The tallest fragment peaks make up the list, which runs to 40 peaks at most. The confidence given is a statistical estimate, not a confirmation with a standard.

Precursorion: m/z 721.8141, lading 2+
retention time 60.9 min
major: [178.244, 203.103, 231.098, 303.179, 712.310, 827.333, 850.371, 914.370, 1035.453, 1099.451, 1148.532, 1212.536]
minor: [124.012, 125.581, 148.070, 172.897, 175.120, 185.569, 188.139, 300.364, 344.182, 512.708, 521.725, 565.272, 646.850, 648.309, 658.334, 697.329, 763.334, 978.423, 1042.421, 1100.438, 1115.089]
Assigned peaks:
- 175.120: y1 +R
- 303.179: y2 +Q
- 565.272: y4 +FD
- 712.310: y5 +M(ox)
- 827.333: y6 +D
- 914.370: y7 +S
- 1042.421: y8 +Q
- 521.725: y8 2+
- 1099.451: y9 +G
- 1212.536: y10 +L
- 231.098: b2 +TE
- 344.182: b3 +L
- 648.309: y5-CH4SO
- 763.334: y6-CH4SO
- 850.371: y7-CH4SO
- 512.708: y8-H2O 2+
- 1035.453: y9-CH4SO
- 1148.532: y10-CH4SO
- 203.103: a2
Candidate peptides:
1. TELGQSDM(ox)FDQR: firm
PTMs: oxidation on M8 | Chemical formula: C58H91N17O24S | Monoisotopic mass: 1441.6144 Da | Mass error: -0.5 ppm | Cleavages seen: 9 of 11 | Source protein: Eukaryotic peptide chain release factor subunit 1 (erfa-1, O16520) | Protein positions: 242-253 | Taxon: Caenorhabditis elegans | Observed mass: 1441.614 Da | Order not fixed by the main ion series: T1-E2, F9-D10

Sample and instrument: The sample derives from Caenorhabditis elegans. The study asks how two protective Pseudomonas isolates from the natural C. elegans microbiota change the host proteome. Wild-type worms were raised on peptone-free medium plates with lawns of P. lurida MYb11, P. fluorescens MYb115 or the control E. coli OP50, and were harvested as young adults, with four biological replicates per diet. Enzyme used for proteolysis: trypsin. Spectra were acquired by HCD fragmentation; the instrument was Orbitrap Fusion Lumos.